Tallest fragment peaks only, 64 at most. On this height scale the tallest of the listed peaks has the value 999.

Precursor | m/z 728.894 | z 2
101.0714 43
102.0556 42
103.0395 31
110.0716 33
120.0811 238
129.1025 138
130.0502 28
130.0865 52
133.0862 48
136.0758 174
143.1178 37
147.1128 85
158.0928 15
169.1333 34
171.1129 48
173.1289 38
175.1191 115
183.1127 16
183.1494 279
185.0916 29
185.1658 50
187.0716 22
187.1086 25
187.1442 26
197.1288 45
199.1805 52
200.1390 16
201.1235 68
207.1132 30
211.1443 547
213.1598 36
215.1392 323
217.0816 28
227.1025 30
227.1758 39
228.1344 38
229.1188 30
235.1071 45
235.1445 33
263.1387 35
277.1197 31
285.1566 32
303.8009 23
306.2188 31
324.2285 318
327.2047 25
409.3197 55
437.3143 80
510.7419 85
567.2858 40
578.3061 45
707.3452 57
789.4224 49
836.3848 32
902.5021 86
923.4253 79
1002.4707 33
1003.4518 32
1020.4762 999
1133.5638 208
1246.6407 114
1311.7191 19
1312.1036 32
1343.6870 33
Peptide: IPILPSEEFQQR (prob. 99%)
Chemical formula: C66H105N17O20
Backbone bonds with an ion: 9 of 11
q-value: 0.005
Cleavage: one end was not made by the enzyme
Residues the ladder does not order: F9-Q11
Peak assignments:
| m/z | ion |
|---|---|
| 101.07 | Imm-Q |
| 102.06 | Imm-E |
| 120.08 | Imm-F |
| 158.09 | y1-NH3 |
| 175.12 | y1 |
| 183.15 | a2 |
| 185.09 | int PS |
| 199.18 | int IL-CO |
| 211.14 | b2 |
| 217.08 | int SE |
| 227.18 | int IL |
| 277.12 | int EF |
| 306.22 | b3-H2O |
| 324.23 | b3 |
| 409.32 | a4 |
| 437.31 | b4 |
| 510.74 | y8++ |
| 567.29 | y9++ |
| 578.31 | y4 |
| 707.35 | y5 |
| 836.38 | y6 |
| 923.43 | y7 |
| 1002.47 | y8-H2O |
| 1003.45 | y8-NH3 |
| 1020.48 | y8 |
| 1133.56 | y9 |
| 1246.64 | y10 |
| 1343.69 | y11 |

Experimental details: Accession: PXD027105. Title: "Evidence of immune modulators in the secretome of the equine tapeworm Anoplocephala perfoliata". The sample: organism: Anoplocephala perfoliata; material: excretory-secretory products (culture supernatant of adult worms); medium: supplemented DMEM; time: 5 h in vitro maintenance. Peptides were generated by digestion with trypsin. For these measurements the instrument was Q Exactive HF.